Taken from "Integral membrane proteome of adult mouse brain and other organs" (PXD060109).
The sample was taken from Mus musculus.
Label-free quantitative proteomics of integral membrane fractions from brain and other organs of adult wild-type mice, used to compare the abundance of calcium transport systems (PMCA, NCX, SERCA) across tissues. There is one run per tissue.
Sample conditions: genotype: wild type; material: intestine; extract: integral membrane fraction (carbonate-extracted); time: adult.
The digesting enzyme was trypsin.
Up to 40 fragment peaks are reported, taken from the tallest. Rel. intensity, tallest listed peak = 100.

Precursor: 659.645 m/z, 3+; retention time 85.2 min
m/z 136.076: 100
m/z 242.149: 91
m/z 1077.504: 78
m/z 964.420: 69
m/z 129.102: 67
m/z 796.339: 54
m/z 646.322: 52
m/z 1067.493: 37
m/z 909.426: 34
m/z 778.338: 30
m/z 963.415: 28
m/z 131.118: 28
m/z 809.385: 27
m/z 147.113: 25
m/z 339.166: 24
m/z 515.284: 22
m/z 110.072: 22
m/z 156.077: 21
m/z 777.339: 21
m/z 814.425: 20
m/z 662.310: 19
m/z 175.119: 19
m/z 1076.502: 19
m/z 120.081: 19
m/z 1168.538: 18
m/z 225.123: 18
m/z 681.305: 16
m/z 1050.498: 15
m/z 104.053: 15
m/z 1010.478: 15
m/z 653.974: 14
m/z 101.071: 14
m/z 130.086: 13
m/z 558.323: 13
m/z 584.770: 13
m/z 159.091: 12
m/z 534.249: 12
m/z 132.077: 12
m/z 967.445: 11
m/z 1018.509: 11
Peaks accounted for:
y1+: 147.113
y4+: 681.305
y5+: 796.339
y6+: 909.426
y7+: 1010.478
y8+: 1067.493
y8++: 534.249
y9+: 1168.538
y9++: 584.770
b5+: 515.284
b6+: 646.322
b7+: 809.385
b9+: 967.445
y1-H2O+: 129.102
y1-NH3+: 130.086
y5-H2O+: 778.338
b10-H2O+: 1050.498
parent-NH3+++: 653.974
immonium M: 104.053
immonium Y: 136.076
immonium W: 159.091
Peptide: KGTDIMYTGTLDC(cam)W(diox)RK, highly likely, 85%
Modified residues: carbamidomethylation on C13 and dioxidation on W14; Molecular formula: C84H133N23O28S2; Matched intensity: 52%; Bond coverage: 9 of 15; Observed mass: 1975.913 Da; Order not shown by the fragments: K1-I5, C13-R15